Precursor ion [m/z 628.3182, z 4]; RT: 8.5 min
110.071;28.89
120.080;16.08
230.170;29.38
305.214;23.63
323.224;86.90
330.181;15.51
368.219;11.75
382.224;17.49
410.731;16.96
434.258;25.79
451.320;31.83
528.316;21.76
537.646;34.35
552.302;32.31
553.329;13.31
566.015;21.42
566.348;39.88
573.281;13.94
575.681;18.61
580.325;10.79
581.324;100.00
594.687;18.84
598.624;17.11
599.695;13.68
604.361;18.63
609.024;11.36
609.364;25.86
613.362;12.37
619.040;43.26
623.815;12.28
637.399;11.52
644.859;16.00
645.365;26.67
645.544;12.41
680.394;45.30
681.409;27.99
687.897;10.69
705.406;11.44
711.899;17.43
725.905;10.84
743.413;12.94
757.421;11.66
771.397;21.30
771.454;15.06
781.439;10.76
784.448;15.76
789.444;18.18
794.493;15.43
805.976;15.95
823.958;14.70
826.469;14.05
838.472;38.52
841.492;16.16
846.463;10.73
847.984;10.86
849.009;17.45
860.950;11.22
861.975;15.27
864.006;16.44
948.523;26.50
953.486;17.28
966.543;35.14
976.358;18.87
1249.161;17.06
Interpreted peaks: 110.071 = immonium H; 120.080 = immonium F; 305.214 = intact tag; 434.258 = b1; 451.320 = y1; 552.302 = y7++; 553.329 = a2; 581.324 = b2; 623.815 = p-H2O++++; 680.394 = b3; 681.409 = y3; 781.439 = b4; 794.493 = y4; 838.472 = b5; 948.523 = y6-H2O; 966.543 = y6
Sequence: [+304.2071]-EFVTGMSGMYHGDLTEK[+304.2071]
Posterior probability: 99%
PTMs: a TMTpro tag on the N-terminus and a TMTpro tag on K17 | Chemical formula: C98[13C]14H174N22[15N]4O34S2 | Mass error: -1.6 ppm | Matched intensity: 35% | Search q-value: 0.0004 | Neutral mass: 2509.244 Da | Residues the ladder does not order: M6-Y10, G12-D13, T15-E16

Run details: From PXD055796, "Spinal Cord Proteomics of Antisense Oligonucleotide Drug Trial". This one is from Homo sapiens. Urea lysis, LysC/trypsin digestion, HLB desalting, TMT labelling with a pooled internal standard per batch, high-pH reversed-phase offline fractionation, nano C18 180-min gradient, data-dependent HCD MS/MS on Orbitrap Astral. Experimental condition: run type: fraction series; material: spinal cord tissue; extract: high-pH reversed-phase peptide fraction; fraction: 86. The peptides result from digestion with trypsin. The fragmentation method was HCD, and the measurements were made on Orbitrap Astral.